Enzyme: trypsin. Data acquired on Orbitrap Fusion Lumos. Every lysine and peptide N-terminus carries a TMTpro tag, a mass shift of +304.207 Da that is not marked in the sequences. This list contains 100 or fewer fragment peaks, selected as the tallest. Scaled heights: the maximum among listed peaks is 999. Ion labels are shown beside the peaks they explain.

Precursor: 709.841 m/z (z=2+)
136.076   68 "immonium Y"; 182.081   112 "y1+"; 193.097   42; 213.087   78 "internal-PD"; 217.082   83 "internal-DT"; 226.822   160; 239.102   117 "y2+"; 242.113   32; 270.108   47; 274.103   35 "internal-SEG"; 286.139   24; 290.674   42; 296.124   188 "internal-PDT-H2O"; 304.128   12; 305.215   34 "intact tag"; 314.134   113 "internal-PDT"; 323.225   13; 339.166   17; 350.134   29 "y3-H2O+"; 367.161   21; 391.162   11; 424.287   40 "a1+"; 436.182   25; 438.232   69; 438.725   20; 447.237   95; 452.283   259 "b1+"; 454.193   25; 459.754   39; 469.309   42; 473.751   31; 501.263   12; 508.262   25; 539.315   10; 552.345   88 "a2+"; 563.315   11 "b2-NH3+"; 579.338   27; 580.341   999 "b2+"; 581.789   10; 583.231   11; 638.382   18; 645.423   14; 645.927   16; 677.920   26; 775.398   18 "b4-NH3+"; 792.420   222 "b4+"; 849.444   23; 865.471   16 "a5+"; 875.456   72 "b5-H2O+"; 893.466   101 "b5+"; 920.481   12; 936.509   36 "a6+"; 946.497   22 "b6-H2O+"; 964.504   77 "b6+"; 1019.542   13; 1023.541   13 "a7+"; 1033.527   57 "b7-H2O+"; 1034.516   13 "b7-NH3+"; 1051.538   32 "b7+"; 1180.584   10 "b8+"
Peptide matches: {"FQPDTASEGY": "confident, 99%"}
PTMs: only the fixed ones
Formula: C57[13C]7H92N12[15N]2O22
Intensity explained: 75%
Observed mass: 1417.667 Da
Residues whose order the peaks leave open: P3-D4